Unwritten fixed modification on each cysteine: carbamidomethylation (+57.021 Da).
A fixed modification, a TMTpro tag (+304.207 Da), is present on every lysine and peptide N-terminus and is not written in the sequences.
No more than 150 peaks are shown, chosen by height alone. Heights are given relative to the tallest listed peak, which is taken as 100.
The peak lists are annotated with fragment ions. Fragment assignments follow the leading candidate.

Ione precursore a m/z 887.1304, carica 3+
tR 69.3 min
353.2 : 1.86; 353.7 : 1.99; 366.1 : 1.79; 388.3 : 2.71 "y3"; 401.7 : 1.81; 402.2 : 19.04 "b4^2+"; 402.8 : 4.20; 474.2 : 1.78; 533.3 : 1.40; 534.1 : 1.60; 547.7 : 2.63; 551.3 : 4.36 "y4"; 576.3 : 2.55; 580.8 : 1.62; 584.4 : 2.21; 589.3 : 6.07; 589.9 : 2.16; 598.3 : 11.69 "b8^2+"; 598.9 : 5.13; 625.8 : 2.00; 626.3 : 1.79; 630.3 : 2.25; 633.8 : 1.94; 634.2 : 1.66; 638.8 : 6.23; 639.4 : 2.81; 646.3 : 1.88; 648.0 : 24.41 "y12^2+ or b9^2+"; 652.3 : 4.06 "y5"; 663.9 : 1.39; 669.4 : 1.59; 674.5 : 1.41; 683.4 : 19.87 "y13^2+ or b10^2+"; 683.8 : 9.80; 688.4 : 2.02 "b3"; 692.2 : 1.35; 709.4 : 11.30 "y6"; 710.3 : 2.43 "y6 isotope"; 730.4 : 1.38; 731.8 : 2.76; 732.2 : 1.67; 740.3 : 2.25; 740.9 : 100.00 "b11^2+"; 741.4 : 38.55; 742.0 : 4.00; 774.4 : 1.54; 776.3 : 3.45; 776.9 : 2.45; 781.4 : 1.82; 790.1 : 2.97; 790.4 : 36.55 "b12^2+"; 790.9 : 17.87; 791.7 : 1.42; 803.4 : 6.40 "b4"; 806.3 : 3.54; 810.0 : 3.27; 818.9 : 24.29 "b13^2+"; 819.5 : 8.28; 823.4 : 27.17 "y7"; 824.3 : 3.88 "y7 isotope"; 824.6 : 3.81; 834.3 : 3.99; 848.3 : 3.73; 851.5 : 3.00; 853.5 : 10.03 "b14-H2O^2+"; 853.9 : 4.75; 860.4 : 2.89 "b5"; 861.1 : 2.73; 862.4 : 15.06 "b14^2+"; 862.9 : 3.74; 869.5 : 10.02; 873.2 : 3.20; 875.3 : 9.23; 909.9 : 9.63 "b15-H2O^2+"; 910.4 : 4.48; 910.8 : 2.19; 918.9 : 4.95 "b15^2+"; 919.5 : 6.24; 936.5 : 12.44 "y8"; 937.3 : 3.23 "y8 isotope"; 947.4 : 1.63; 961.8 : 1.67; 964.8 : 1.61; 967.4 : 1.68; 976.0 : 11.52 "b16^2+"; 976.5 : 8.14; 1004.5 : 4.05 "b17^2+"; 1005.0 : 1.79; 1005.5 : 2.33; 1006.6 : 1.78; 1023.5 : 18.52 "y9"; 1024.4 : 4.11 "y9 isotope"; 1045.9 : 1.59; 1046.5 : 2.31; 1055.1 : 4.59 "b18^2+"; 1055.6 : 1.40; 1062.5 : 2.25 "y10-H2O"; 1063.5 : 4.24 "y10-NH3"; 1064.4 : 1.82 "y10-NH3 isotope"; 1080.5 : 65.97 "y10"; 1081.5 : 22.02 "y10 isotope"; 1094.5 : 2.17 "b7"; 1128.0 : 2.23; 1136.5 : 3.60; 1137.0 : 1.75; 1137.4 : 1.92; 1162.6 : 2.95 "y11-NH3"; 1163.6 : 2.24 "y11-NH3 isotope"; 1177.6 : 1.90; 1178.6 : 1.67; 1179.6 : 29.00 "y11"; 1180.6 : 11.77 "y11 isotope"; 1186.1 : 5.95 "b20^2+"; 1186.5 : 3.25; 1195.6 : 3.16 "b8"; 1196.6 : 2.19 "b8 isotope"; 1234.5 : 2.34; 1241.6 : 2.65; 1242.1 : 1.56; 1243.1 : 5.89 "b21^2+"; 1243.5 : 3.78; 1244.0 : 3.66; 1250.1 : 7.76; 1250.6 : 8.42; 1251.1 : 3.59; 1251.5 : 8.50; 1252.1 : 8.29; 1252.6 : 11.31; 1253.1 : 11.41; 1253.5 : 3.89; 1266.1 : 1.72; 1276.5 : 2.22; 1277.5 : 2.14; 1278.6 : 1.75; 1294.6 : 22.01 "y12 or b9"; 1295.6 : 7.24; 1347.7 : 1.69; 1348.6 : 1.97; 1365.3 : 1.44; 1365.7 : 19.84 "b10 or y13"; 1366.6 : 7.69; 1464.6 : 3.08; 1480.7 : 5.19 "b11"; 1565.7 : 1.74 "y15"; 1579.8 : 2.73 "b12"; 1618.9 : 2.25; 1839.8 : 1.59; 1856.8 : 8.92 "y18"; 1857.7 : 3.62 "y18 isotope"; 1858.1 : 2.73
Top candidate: RVQDGSFTVADVGSLNGTYVNR
Estimated probability: 99%
Other candidates: nothing close
Share of listed intensity explained: 62% | Bond coverage: 16 of 21 | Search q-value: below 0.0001 | Source protein: FHA domain-containing protein (KY5_1113c, A0A291Q319) | Protein's organism: Streptomyces formicae | Precursor neutral mass: 2658.369 Da

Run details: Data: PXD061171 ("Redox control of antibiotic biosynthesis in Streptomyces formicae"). This one is from Streptomyces formicae. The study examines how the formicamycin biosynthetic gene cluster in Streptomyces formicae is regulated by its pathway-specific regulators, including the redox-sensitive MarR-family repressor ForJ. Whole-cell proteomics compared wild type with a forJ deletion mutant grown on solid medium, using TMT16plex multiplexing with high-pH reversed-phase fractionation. The sample: material: whole-cell biomass; medium: SFM agar; time: 5 days growth. The enzyme used for digestion was trypsin. The mass spectrometer used was Orbitrap Eclipse, with CID as the fragmentation method. The fragment scans are low resolution (about ±0.5 m/z).